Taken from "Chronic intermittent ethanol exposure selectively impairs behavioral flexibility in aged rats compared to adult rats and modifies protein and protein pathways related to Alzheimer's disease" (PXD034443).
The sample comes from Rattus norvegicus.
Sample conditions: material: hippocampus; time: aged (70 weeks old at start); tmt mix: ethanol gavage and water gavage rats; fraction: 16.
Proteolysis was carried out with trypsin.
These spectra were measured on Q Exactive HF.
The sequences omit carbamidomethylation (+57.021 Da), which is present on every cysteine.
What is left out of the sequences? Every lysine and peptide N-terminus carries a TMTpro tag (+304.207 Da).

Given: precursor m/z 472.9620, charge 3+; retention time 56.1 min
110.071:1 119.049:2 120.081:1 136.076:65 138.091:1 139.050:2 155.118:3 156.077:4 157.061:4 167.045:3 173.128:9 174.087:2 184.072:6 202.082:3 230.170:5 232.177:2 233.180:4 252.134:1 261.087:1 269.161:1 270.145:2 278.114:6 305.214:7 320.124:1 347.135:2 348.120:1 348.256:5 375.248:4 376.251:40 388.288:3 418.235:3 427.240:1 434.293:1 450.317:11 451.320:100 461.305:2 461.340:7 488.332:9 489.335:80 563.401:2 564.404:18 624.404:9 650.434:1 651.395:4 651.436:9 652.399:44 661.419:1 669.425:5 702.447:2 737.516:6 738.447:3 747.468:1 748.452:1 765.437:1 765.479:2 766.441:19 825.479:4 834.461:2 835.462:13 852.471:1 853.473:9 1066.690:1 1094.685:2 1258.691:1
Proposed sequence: ALYNSIK
Confidence: 99%
Mods: only the fixed ones
Precursor mass error: +0.6 ppm
Share of listed intensity explained: 80%
Backbone bonds with an ion: 6 of 6
Source protein: Pleckstrin and Sec7 domain containing 3 (Psd3, A0A8I5Y8H6)
Organism: Rattus norvegicus
Ions assigned:
136.076	imm(Y)
174.087	int NS-CO
184.072	int NS-H2O
202.082	int NS
278.114	int YN
305.214	whole tag
348.256	a1
376.251	b1
434.293	y1-NH3
451.320	y1
461.340	a2
489.335	b2
564.404	y2
624.404	a3
651.436	y3
652.399	b3
738.447	a4
747.468	y4-H2O
748.452	y4-NH3
765.479	y4
766.441	b4
825.479	a5
835.462	b5-H2O
853.473	b5